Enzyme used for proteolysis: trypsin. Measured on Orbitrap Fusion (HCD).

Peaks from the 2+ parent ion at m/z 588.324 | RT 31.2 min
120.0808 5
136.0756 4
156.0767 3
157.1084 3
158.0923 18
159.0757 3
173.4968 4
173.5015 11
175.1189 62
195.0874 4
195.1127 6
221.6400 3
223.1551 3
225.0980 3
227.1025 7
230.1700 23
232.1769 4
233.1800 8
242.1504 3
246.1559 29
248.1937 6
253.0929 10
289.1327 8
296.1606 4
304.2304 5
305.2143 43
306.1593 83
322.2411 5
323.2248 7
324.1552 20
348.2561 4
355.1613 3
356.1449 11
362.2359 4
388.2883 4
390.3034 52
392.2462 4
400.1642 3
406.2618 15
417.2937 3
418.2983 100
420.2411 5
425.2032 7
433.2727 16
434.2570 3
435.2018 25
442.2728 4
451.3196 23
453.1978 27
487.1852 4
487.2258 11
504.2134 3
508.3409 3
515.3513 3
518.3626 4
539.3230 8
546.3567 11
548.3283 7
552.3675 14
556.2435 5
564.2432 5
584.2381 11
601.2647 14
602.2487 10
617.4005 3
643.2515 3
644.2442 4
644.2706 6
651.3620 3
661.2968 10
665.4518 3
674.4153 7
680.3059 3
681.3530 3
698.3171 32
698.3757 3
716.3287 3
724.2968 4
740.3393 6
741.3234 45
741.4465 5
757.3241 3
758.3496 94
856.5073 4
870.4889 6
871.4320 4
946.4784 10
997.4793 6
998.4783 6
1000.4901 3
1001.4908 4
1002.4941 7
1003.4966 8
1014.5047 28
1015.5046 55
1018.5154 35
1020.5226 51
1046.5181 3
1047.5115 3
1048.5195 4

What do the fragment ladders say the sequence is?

Precursor at m/z 588.324 and 2+, hence neutral mass 1174.633 Da.

From the C-terminus, the y series, with water plus one proton (19.018) as its origin:
y1 175.1189: +156.1011 = R
y2 306.1593: +131.0404 = M
y3 435.2018: +129.0425 = E
y4 564.2432: +129.0414 = E
y5 661.2968: +97.0536 = P
y6 758.3496: +97.0528 = P
Gap between the last y ion and the whole peptide (MH+): 417.29 = L/I with the terminal +304.21

We read the b series from the N-terminus, starting from a proton (1.007):
b1 418.2983: +417.2910 = L/I with the terminal +304.21
b2 515.3513: +97.0530 = P
b4 741.4465: +226.0952 = possibly E + P
b5 870.4889: +129.0424 = E
Subtracting water and the last b ion from MH+: 287.14 = possibly M + R, or T + W

Calculated mass 1174.634 Da; matched peptide [+304.2071]-IPPEEMR. Telling L from I takes more than these masses.

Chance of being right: 99%
Labelled peaks:
ion	m/z
b1	418.2983
y6	758.3496
y2	306.1593
y1	175.1189
a1	390.3034
y6-NH3	741.3234
whole tag	305.2143
internal-PPEE	453.1978
y3	435.2018
internal-PPE	324.1552
y1-NH3	158.0923
internal-PPEEM	584.2381
internal-PEE	356.1449
y5	661.2968
y2-NH3	289.1327
internal-PE	227.1025
y5-NH3	644.2706
b5	870.4889
internal-PP	195.1127
y6-H2O	740.3393
y4	564.2432
b4	741.4465
internal-PEEM	487.1852
b2	515.3513
y1-H2O	157.1084